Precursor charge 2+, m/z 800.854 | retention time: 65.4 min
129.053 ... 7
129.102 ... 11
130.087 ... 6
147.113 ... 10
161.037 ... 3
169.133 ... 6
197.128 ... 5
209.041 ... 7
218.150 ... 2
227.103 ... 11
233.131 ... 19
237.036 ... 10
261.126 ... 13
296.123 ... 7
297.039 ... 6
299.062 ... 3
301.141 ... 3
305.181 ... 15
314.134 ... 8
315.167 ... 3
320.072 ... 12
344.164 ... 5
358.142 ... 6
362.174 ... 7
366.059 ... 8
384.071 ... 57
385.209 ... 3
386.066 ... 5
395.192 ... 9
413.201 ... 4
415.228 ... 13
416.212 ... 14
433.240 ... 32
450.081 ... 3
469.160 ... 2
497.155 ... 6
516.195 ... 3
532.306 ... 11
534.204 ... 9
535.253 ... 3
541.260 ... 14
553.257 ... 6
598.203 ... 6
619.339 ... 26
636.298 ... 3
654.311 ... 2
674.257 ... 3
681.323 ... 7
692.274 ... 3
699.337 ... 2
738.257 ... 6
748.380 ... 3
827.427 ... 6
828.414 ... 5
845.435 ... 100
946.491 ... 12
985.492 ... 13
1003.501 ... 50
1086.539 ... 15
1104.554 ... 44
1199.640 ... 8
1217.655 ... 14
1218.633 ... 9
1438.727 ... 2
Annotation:
y(1)+ +K 147.11
y(2)+ +A 218.15
y(3)+ +S 305.18
y(4)+ +Q 433.24
y(5)+ +V 532.31
y(6)+ +S 619.34
y(7)+ +E 748.38
y(8)+ +P 845.44
y(9)+ +T 946.49
y(10)+ +G 1003.50
y(11)+ +T 1104.55
b(2)+ +SC[Methylthio] 237.04
b(3)+ +M[Oxidation] 384.07
b(4)+ +L 497.16
b(5)+ +T 598.20
y(1)-H2O+ 129.10
y(1)-NH3+ 130.09
y(4)-H2O+ 415.23
y(4)-NH3+ 416.21
y(8)-H2O+ 827.43
y(8)-NH3+ 828.41
y(10)-H2O+ 985.49
y(11)-H2O+ 1086.54
b(3)-CH4SO+ 320.07
b(3)-H2O+ 366.06
b(5)-CH4SO+ 534.20
b(7)-CH4SO+ 692.27
b(7)-H2O+ 738.26
a(2)+ 209.04
a(4)+ 469.16
internal PE 227.10
internal M[Oxidation]L-CO 233.13
internal M[Oxidation]L 261.13
internal PES-H2O 296.12
internal C[Methylthio]M[Oxidation] 297.04
internal PES 314.13
internal SVQ 315.17
internal M[Oxidation]LT-H2O 344.16
internal M[Oxidation]LT 362.17
internal PESV 413.20
internal PESVQ 541.26
First choice: SC[Methylthio]M[Oxidation]LTGTPESVQSAK
Confidence in the match: high
Monoisotopic mass: 1599.6943 Da; Cleavages seen: 13 of 14; Residues whose order the peaks leave open: S1-C2

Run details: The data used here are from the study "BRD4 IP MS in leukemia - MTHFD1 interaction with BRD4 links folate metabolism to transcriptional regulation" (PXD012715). The sample was obtained from Homo sapiens. The protease used was trypsin. Fragmentation: HCD; instrument: Q Exactive.